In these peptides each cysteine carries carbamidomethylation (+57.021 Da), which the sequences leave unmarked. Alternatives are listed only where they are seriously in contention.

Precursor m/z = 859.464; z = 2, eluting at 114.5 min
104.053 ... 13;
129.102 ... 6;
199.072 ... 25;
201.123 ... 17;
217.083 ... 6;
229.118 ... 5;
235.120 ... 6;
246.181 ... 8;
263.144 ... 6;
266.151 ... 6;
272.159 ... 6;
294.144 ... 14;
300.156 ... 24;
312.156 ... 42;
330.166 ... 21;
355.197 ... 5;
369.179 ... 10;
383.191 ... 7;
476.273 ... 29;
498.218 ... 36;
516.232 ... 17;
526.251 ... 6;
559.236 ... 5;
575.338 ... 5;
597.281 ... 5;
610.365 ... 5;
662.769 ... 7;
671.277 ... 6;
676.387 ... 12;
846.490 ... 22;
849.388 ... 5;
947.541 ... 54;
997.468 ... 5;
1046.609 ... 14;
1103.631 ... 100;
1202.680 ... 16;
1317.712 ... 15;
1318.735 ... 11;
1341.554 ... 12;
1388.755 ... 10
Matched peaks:
y2: 246.181
y4: 476.273
y5: 575.338
y6: 676.387
y8: 846.490
y9: 947.541
y10: 1046.609
y11: 1103.631
y12: 1202.680
y13: 1317.712
y14: 1388.755
b2: 217.083
b3: 330.166
b5: 516.232
y1-H2O: 129.102
b2-H2O: 199.072
b3-H2O: 312.156
b4-H2O: 383.191
b5-H2O: 498.218
b6-H2O: 597.281
int. SL: 201.123
int. EV: 229.118
int. SLA: 272.159
int. LAD: 300.156
Potential peptides:
* ESLADVGVTGLTVTEVK	99%
Mods: none
Formula: C74H128N18O28
Backbone bonds with an ion: 12 of 16
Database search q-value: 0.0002
Residues the ladder does not order: E1-S2, G10-L11, T14-E15, V16-K17

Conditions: Cleaved with trypsin. Acquisition details: instrument Q Exactive HF, fragmentation HCD.